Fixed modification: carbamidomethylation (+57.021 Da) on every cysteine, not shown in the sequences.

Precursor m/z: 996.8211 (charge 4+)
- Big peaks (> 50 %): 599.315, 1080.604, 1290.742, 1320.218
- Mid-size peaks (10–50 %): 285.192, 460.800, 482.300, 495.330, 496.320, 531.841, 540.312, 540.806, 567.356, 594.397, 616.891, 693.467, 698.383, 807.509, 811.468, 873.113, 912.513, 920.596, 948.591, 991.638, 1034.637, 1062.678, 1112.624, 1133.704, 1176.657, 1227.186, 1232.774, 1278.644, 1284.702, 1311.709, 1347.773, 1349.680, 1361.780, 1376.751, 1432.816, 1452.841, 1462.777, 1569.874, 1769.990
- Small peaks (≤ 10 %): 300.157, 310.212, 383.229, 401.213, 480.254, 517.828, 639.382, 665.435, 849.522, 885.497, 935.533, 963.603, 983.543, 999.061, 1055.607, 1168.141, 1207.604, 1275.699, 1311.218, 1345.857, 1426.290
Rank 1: VGKPLVVNLAAAVLADTQNLQVSLHAAPLPATLVPTPER
Conf.: almost certain
Chemical formula: C180H303N49O52
Mass error: -0.5 ppm
Bond coverage: 28 of 38
Protein match: AsmA family protein (MXAN_0182, Q1DFV8)
Location: 206-244
Taxon: Myxococcus xanthus
Measured neutral mass: 3983.255 Da
Residues the ladder does not order: V1-K3, P4-L5, Q21-V22, S23-L24, P28-L29, P30-A31, P35-T36, P37-R39
Ion assignments: 285.192: b3; 300.157: LAD internal; 310.212: PLV internal; 383.229: LPAT internal; 401.213: y3; 460.800: b9^2+; 482.300: PATLV internal; 495.330: b5; 496.320: b10^2+; 531.841: b11^2+; 540.806: y10^2+; 567.356: b12^2+; 594.397: b6; 599.315: y5; 616.891: b13^2+; 693.467: b7; 698.383: y6; 807.509: b8; 811.468: y7; 885.497: y17^2+; 912.513: y8; 920.596: b9; 991.638: b10; 999.061: y19^2+; 1055.607: y20^2+; 1080.604: y10; 1112.624: y21^2+; 1133.704: b12; 1168.141: y22-17^2+; 1176.657: y22^2+; 1227.186: y23^2+; 1232.774: b13; 1275.699: y24-18^2+; 1284.702: y24^2+; 1290.742: y12; 1311.218: y25-18^2+; 1311.709: y25-17^2+; 1320.218: y25^2+; 1345.857: b14; 1347.773: b27^2+; 1361.780: y13; 1376.751: y26^2+; 1426.290: y27^2+; 1432.816: y14; 1452.841: b29^2+; 1569.874: y15; 1769.990: y17

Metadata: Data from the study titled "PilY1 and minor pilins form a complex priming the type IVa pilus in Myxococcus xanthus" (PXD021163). The origin of the sample is Myxococcus xanthus DK 1622. Recorded for this sample: strain: DK1622 derivative. Cleaved with trypsin. The data come from Q Exactive.